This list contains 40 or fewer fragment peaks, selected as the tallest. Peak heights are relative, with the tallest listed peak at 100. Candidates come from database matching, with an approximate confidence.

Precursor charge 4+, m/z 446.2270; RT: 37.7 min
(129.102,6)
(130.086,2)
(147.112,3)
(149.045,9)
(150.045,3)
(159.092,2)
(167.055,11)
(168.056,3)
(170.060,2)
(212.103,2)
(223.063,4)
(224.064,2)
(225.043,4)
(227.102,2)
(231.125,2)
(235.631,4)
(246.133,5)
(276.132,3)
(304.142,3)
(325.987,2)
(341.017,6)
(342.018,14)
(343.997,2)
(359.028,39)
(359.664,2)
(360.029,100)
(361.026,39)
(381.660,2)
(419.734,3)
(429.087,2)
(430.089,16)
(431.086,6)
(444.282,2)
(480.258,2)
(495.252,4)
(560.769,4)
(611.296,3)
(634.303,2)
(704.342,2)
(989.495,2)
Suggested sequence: FQVSVTMDDAQKERK
Reliability: 0.90
Modified residues: none
Molecular formula: C75H124N22O26S
Monoisotopic mass: 1780.8778 Da
Matched intensity: 9%
Backbone bonds with an ion: 6 of 14
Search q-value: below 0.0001
Protein match: Serine/threonine-protein kinase WNK1 (Wnk1, P83741)
Neutral mass: 1780.879 Da
Order taken from the database: F1-Q2, S4-V5, D8-R14
Fragment annotation: {"129.102": "y1-18", "130.086": "y1-17", "147.112": "y1", "276.132": "b2", "495.252": "y8^2", "560.769": "y9^2", "611.296": "y10^2", "704.342": "y12^2", "989.495": "y8"}

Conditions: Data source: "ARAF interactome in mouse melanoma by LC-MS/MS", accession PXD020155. The sample analysed here came from Mus musculus. Sample conditions: strain: NRAS-mutated mouse melanoma cells; material: cultured melanoma cells; medium: HAM F-12 with 10% fetal bovine serum; extract: anti-ARAF immunoprecipitation, on-bead tryptic digest. Digestion was done with trypsin. Recorded with HCD fragmentation (instrument: Q Exactive HF-X).